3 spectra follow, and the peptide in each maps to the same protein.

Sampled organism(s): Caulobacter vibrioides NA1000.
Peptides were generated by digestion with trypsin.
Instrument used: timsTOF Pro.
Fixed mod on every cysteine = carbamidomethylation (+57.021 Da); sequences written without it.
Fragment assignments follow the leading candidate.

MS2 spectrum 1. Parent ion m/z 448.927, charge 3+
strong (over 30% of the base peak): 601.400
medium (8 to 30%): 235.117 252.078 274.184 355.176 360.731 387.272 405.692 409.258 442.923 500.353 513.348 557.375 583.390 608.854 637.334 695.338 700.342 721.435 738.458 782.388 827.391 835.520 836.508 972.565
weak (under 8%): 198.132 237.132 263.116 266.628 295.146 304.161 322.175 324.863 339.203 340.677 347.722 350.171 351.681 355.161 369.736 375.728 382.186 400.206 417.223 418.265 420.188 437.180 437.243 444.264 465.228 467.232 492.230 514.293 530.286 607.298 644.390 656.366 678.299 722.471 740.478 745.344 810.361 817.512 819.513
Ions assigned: 274.184 y2; 387.272 y3; 500.353 y4; 601.400 y5; 738.458 y6; 369.736 y6(2+); 835.520 y7; 418.265 y7(2+); 972.565 y8; 324.863 y8(3+); 608.854 y10(2+); 607.298 b5; 583.390 y5-H2O; 721.435 y6-NH3; 360.731 y6-H2O(2+); 817.512 y7-H2O; 409.258 y7-H2O(2+); 355.176 b3-H2O; 492.230 b4-H2O; 295.146 b5-H2O(2+); 827.391 b7-H2O; 442.923 p-H2O(3+); 235.117 internal-HP; 382.186 internal-LMH
Interpretation: QLMHPHTLIVR [confident, 99%]

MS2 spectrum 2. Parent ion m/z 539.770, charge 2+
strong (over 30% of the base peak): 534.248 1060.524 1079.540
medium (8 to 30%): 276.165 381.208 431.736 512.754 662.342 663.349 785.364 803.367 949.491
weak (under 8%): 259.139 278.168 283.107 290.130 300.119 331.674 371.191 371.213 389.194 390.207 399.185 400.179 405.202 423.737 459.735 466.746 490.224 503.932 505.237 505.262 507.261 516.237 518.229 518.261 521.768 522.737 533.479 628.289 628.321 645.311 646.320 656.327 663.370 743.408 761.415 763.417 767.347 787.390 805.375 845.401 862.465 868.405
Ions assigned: 276.165 y2; 405.202 y3; 534.248 y4; 662.342 y5; 331.674 y5(2+); 761.415 y6; 381.208 y6(2+); 862.465 y7; 431.736 y7(2+); 949.491 y8; 803.367 b7; 259.139 y2-NH3; 516.237 y4-H2O; 645.311 y5-NH3; 743.408 y6-H2O; 300.119 b3-H2O; 399.185 b4-H2O; 656.327 b6-H2O; 785.364 b7-H2O; 290.130 a3
Interpretation: ESTVKEETR [confident, 99%]

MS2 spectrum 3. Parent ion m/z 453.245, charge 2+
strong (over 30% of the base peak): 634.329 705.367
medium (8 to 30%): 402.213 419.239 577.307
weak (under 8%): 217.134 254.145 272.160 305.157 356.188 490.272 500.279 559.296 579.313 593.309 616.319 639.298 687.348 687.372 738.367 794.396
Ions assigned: 419.239 y3; 490.272 y4; 577.307 y5; 634.329 y6; 705.367 y7; 272.160 b3; 305.157 y2-NH3; 402.213 y3-NH3; 559.296 y5-H2O; 616.319 y6-H2O
Interpretation: SLAGSAPFR [confident, 99%]

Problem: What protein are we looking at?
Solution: Transcriptional regulator xylR (xylR, A0A0H3CCI6).

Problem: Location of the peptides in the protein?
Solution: ESTVKEETR (39-47), SLAGSAPFR (67-75), QLMHPHTLIVR (333-343).

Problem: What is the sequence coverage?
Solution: Of 351 residues, they cover 29 (8%).